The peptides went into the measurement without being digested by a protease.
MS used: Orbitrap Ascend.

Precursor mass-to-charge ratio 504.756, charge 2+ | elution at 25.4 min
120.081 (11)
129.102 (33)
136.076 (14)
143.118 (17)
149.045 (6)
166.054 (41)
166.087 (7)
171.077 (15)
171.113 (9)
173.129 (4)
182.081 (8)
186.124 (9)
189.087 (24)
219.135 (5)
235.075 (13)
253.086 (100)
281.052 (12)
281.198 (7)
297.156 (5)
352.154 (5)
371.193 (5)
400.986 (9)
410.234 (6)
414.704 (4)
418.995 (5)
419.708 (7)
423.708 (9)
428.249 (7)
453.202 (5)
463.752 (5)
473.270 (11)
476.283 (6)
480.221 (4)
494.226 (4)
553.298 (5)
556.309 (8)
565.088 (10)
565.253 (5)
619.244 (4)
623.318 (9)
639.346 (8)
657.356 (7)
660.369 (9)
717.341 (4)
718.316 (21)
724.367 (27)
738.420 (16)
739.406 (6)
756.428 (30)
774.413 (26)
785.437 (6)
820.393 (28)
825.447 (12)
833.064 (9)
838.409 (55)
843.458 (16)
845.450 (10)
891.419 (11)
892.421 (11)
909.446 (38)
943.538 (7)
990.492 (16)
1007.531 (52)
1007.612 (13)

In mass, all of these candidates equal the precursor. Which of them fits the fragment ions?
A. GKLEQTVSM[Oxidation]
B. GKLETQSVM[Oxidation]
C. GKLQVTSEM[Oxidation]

Option A.

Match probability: 0.99
Interpreted peaks: 166.054: y1 | 186.124: b2 | 189.087: y2-CH4SO | 235.075: y2-H2O | 253.086: y2 | 281.198: b3-H2O | 352.154: y3 | 371.193: internal-LEQ | 428.249: b4 | 453.202: y4 | 556.309: b5 | 639.346: b6-H2O | 657.356: b6 | 738.420: b7-H2O | 739.406: b7-NH3 | 756.428: b7 | 825.447: b8-H2O | 843.458: b8